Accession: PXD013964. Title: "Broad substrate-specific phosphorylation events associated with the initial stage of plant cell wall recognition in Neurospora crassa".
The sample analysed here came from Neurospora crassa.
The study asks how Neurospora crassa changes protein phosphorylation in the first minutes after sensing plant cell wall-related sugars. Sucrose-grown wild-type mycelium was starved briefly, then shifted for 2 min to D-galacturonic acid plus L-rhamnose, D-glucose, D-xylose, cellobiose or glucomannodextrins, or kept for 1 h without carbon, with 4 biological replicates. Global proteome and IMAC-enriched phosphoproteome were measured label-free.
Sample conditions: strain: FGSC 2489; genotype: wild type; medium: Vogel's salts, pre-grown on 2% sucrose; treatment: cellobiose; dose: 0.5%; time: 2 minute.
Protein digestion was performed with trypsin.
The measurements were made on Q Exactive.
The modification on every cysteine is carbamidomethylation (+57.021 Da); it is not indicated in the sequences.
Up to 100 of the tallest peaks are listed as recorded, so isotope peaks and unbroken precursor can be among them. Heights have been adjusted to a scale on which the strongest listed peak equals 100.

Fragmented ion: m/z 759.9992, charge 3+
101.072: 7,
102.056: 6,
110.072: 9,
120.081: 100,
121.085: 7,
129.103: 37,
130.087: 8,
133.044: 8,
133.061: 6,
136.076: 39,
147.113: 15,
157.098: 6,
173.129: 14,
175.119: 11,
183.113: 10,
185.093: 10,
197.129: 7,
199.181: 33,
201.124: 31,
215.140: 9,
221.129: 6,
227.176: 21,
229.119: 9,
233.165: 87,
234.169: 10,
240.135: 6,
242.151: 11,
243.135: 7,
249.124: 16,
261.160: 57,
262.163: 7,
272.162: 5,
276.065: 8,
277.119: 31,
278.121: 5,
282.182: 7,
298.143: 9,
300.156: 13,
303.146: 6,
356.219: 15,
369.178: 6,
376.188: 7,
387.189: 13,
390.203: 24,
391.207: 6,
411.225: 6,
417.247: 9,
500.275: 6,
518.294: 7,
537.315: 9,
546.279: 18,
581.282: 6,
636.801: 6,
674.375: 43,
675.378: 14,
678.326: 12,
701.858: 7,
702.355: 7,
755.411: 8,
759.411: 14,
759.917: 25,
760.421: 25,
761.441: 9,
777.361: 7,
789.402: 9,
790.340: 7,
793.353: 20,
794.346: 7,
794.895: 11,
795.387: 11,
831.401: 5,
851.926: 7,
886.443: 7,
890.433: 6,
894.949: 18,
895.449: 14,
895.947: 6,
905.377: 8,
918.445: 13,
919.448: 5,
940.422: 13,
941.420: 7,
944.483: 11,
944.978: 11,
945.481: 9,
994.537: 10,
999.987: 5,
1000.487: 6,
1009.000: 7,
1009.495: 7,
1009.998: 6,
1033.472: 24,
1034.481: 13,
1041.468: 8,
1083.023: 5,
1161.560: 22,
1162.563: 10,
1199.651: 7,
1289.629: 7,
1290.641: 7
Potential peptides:
* LIELTDGGCDYTFDCTGNVK - 90%
Modified residues: only the fixed ones
Elemental formula: C96H148N24O36S2
Error: -7.5 ppm
Organism: Neurospora crassa
Observed mass: 2276.976 Da
Residues whose order the peaks leave open: L4-Y11, G17-V19
Labelled peaks: {"102.06": "imm. E", "120.08": "imm. F", "121.09": "imm. F 13C", "129.10": "y1-H2O", "130.09": "y1-NH3", "133.04": "imm. C(cam)", "136.08": "imm. Y", "147.11": "y1", "199.18": "a2", "227.18": "b2", "356.22": "b3", "387.19": "int LTDG", "417.25": "y4", "518.29": "y5", "678.33": "y6", "793.35": "y7", "940.42": "y8", "941.42": "y8 13C", "1041.47": "y9"}